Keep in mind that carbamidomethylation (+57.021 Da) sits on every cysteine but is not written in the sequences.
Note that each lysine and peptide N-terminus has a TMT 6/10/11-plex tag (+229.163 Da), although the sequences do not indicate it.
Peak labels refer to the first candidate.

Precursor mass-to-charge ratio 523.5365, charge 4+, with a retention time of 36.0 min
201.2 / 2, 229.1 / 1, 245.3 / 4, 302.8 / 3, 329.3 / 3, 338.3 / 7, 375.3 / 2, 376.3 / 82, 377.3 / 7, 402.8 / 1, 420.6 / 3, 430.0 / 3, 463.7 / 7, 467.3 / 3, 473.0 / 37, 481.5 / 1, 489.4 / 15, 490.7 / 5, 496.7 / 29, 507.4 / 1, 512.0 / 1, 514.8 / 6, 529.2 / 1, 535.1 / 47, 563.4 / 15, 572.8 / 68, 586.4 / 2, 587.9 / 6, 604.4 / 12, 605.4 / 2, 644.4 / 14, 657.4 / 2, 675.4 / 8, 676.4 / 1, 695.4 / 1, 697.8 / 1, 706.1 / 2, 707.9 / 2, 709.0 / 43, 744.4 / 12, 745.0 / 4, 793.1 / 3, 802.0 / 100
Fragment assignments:
* 245.3 = y2++
* 302.8 = y3++
* 338.3 = y4++
* 376.3 = y1+
* 377.3 = y1+ 13C
* 473.0 = b10+++
* 489.4 = y2+
* 496.7 = b11+++
* 535.1 = b12+++
* 572.8 = b13+++
* 587.9 = b8++
* 604.4 = y3+
* 605.4 = y3+ 13C
* 644.4 = b9++
* 657.4 = y4-H2O+
* 675.4 = y4+
* 676.4 = y4+ 13C
* 695.4 = b4+
* 709.0 = b10++
* 744.4 = b11++
* 802.0 = b12++
Putative IDs:
1) EHQAHVENLEADIK | confident
Formula: C85[13C]8H149N23[15N]2O29
Calculated monoisotopic mass: 2090.1162 Da
Precursor error: +0.3 ppm
Intensity explained: 87%
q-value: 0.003
Taxon: Homo sapiens
Observed mass: 2090.117 Da
Order not fixed by the main ion series: E1-A4, H5-N8

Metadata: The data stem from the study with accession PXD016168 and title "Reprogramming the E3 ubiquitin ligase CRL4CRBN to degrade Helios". Organism of origin: Homo sapiens. Sample conditions: run type: fraction series; strain: Jurkat; material: cells; health: T-cell acute lymphoblastic leukemia cell line; time: 4 hours; tmt channels: vehicle (DMSO) x3, ALV1 1 µM, ALV2 1 µM; fraction: 6. Protease used: trypsin. For these measurements the instrument was Orbitrap Fusion Lumos and fragmentation was done by CID. The fragment scans are low resolution (about ±0.5 m/z).